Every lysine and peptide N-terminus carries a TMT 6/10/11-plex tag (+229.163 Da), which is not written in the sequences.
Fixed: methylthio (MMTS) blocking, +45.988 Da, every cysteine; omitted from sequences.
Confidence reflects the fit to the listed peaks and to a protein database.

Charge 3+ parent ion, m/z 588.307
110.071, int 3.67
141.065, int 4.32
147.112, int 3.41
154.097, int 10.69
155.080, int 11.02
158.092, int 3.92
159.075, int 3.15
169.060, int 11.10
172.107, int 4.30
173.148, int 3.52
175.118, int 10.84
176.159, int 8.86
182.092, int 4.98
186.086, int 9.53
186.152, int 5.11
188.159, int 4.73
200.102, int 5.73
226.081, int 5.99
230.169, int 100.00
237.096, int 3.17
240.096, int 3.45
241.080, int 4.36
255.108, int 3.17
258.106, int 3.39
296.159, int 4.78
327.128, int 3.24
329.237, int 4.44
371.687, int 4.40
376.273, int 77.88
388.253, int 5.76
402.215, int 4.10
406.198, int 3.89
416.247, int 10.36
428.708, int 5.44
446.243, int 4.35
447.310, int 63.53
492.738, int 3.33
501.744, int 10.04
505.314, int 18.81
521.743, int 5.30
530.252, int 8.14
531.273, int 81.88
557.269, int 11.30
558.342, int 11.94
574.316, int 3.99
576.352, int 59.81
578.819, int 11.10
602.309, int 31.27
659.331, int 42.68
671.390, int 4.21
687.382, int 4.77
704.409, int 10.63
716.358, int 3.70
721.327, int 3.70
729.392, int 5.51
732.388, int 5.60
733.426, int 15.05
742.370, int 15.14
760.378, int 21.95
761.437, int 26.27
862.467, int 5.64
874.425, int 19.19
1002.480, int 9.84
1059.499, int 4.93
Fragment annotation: y1 (376.273); y2 (447.310); y3 (576.352); y4 (704.409); y5 (761.437); b1 (416.247); b2 (531.273); b3 (602.309); b4 (659.331); b5 (760.378); b6 (874.425); b7 (1002.480); b8 (1059.499); y3-H2O (558.342); y4-NH3 (687.382); b5-H2O (742.370); a1 (388.253); a3 (574.316); a5 (732.388); GT-H2O internal (141.065); QG-CO internal (158.092); GT internal (159.075); QG internal (186.086); QE-H2O internal (240.096); QE internal (258.106); tag ion (230.169)
Rank 1: WDAGTNQGQEAK 99%
Modified residues: only the fixed ones | Molecular formula: C70[13C]8H121N19[15N]2O25 | Explained intensity: 72% | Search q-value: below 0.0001 | Precursor neutral mass: 1761.899 Da | Residues whose order the peaks leave open: none

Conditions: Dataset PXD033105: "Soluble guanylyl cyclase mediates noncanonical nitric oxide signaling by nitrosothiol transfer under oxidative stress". The study's record names Mus musculus and Rattus norvegicus. The digesting enzyme was trypsin. The peptides were measured on Q Exactive HF.